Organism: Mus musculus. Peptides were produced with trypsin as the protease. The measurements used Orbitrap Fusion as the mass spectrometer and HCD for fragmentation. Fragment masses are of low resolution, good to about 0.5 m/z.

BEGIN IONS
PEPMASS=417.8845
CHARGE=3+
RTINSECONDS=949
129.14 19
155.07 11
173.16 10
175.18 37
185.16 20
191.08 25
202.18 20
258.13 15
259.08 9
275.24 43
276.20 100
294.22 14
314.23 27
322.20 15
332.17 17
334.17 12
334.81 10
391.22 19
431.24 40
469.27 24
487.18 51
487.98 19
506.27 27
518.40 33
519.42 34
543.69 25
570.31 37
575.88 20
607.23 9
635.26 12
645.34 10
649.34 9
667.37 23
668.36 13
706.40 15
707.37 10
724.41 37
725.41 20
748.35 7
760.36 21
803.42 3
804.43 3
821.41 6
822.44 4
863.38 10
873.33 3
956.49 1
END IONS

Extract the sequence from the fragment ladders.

The precursor is at m/z 417.8845, its charge is 3+, and its neutral mass is 1250.632 Da.

y series from the C-terminal end, starting value H2O + H+ (19.018):
y1 175.18: +156.16 = R
y2 322.20: +147.02 = F
y3 469.27: +147.07 = F
y4 570.31: +101.04 = T
y5 667.37: +97.06 = P
y6 724.41: +57.04 = G
y7 821.41: +97.00 = P
Difference between MH+ and the last y ion: 430.23 = a gap, not read here

b series | from N-terminus | start H+ (1.007):
b2 275.24: +274.23 = maybe H + H
b3 332.17: +56.93 = G
b4 431.24: +99.07 = V

Putting the steps together: <gap 274.23>GVPGPTFFR. This is not a full sequence.

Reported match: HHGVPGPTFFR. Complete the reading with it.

The gap of 274.23 is HH, calculated 274.118.
Whole peptide: calculated 1250.631 Da, measured 1250.632.

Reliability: very high, 99%
Assigned peaks: y1 at 175.18; y2 at 322.20; y3 at 469.27; y4 at 570.31; y5 at 667.37; y5++ at 334.17; y6 at 724.41; y7 at 821.41; b2 at 275.24; b3 at 332.17; b4 at 431.24; y5-H2O at 649.34; y6-H2O at 706.40; y7-H2O at 803.42; b3-H2O at 314.23; y5 isotope at 668.36; y6 isotope at 725.41; y7 isotope at 822.44